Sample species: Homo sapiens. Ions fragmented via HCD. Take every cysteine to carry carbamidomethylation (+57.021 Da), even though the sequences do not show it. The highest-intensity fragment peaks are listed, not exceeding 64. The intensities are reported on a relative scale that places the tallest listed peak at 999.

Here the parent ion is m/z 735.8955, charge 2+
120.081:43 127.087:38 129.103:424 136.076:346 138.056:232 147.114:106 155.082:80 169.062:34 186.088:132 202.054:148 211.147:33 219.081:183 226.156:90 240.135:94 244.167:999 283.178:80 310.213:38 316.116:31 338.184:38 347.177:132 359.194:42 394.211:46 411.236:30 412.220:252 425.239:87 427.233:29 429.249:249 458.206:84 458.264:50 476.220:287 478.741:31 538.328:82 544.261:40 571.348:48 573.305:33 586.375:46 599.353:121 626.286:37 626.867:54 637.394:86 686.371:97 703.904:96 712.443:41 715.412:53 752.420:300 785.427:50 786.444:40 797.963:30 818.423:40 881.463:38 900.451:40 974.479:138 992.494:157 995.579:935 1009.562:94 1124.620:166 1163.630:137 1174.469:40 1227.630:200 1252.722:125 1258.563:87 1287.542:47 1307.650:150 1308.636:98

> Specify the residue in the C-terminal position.
Lysine (K).

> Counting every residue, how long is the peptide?
13 residues long.

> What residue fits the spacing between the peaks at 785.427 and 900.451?
Gap 115.024: aspartate (D), residue mass 115.027.

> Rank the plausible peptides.
AM(+15.99)KEPLVDIVDPK (99%)

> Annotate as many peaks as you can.
147.114 y_1; 244.167 y_2; 359.194 y_3; 458.264 y_4; 571.348 y_5; 686.371 y_6; 995.579 y_9; 1124.620 y_10; 1252.722 y_11; 626.867 y_11²⁺; 219.081 b_2; 347.177 b_3; 476.220 b_4; 785.427 b_7; 900.451 b_8; 1227.630 b_11; 129.103 y_1-H2O; 226.156 y_2-H2O; 155.082 b_2-CH4SO; 283.178 b_3-CH4SO; 412.220 b_4-CH4SO; 458.206 b_4-H2O; 1163.630 b_11-CH4SO; 1307.650 b_12-NH3; 703.904 precursor-CH4SO²⁺; 211.147 int(PL); 310.213 int(PLV); 425.239 int(PLVD); 538.328 int(PLVDI); 637.394 int(PLVDIV)